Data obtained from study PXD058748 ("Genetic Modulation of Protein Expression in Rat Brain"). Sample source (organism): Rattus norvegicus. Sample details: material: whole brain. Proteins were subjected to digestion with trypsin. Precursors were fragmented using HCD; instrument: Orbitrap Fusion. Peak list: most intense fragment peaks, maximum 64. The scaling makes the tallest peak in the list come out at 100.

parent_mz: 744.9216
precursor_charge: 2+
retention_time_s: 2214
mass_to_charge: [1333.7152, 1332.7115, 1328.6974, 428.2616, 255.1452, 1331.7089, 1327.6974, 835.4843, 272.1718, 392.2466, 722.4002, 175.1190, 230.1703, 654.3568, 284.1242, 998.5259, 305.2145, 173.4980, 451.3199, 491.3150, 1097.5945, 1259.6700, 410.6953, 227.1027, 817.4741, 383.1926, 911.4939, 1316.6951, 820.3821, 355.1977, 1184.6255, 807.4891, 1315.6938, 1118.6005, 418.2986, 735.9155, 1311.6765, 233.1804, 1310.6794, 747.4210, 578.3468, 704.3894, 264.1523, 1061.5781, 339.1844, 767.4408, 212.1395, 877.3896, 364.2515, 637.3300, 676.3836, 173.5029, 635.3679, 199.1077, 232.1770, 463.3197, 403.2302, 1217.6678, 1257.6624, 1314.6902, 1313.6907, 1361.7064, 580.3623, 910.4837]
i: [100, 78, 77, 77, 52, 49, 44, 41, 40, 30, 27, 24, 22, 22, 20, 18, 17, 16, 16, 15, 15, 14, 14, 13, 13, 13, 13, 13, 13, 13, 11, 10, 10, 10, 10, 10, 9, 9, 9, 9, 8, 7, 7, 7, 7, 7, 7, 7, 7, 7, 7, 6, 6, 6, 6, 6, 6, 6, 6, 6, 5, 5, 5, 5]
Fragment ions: 428.2616: y4, 255.1452: y2-NH3, 835.4843: b6, 272.1718: y2, 392.2466: b1, 722.4002: b5, 175.1190: y1, 654.3568: y6, 284.1242: int PEG, 998.5259: y10, 305.2145: cleaved tag, 491.3150: b2, 1097.5945: y11, 817.4741: b6-H2O, 383.1926: int PEGV, 911.4939: y9, 355.1977: int GSLP, 807.4891: a6, 1118.6005: b9, 735.9155: precursor-H2O^2, 578.3468: b3, 704.3894: b5-H2O, 1061.5781: b8, 767.4408: y7, 364.2515: a1, 637.3300: y6-NH3, 635.3679: b4, 463.3197: a2, 1217.6678: b10
Sequence: [+304.2071]-SVSGSLPEGVPR
Probability correct: 99%
Other possibilities: none
Mods: a TMTpro tag on the N-terminus; Formula: C58[13C]7H110N16[15N]2O21; Calculated monoisotopic mass: 1487.8268 Da; Precursor mass error: +1.2 ppm; Bonds covered: 10 of 11; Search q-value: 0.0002; Source protein: Protocadherin 17 (Predicted) (Pcdh17, A6HU20); Protein positions: 683-694; Residues the ladder does not order: P7-E8